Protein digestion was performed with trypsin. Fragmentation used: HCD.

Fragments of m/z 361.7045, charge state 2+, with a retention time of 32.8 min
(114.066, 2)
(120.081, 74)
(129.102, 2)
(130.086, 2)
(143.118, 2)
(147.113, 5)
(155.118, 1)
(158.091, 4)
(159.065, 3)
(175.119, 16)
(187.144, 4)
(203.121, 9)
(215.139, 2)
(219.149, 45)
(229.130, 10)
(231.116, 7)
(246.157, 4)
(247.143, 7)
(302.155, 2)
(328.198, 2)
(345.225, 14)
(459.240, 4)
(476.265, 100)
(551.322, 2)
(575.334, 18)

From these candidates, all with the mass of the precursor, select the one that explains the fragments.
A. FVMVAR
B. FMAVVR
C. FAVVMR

Which one? A, FVMVAR. Number of matched b and y ions: 6 for A, 2 for B and 2 for C.

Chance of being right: 0.99
Fragment matches: 476.265 y4; 120.081 imm. F; 219.149 a2; 575.334 y5; 175.119 y1; 345.225 y3; 203.121 internal VM-CO; 247.143 b2; 231.116 internal VM; 459.240 b4-H2O; 158.091 y1-NH3; 246.157 y2; 328.198 y3-NH3; 302.155 internal MVA